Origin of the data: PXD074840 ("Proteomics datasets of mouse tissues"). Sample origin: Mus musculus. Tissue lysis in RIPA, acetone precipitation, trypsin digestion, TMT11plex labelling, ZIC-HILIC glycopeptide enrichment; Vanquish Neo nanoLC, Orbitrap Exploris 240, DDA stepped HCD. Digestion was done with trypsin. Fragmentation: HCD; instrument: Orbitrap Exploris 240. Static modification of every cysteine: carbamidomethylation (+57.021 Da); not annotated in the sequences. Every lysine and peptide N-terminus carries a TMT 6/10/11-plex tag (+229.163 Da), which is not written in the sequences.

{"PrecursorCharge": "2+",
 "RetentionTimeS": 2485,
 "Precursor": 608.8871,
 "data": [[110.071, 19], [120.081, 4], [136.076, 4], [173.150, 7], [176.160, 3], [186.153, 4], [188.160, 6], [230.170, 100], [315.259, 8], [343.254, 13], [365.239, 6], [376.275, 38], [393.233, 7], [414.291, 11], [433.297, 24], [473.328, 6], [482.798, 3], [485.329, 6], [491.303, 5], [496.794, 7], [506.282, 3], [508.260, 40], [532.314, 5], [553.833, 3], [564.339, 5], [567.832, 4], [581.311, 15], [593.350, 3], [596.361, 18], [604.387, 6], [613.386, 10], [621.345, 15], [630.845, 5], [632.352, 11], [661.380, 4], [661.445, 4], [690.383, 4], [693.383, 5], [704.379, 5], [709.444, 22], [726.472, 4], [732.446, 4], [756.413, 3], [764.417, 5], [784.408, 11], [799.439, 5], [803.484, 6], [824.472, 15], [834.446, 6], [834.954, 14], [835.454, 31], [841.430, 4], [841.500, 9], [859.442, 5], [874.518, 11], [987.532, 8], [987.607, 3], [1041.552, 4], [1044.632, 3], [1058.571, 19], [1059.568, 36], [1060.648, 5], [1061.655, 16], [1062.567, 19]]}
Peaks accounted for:
- y1, 376.28
- y2, 491.30
- y3, 604.39
- y4, 732.45
- y5, 803.48
- y6, 874.52
- b1, 343.25
- b2, 414.29
- b3, 485.33
- b4, 613.39
- b5, 726.47
- b6, 841.50
- b4-NH3, 596.36
- b5-NH3, 709.44
- b6-NH3, 824.47
- a1, 315.26
- cleaved tag, 230.17
Peptide: LAAQLDK
Conf.: very high
Modifications: only the fixed ones
Formula: C49[13C]8H99N11[15N]2O15
Cleavages seen: 6 of 6
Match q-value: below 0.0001
Protein match: Hydroxylysine kinase (Hykk, Q5U5V2)
Position in protein: 153-159
Taxon: Mus musculus
Further peaks fit a co-eluting peptide: FEKEAAEMGK, charge 3, m/z 609.68; its peaks: y2 433.30, b2 506.28, y3 564.34, y4 693.38, y5 764.42, y6 835.45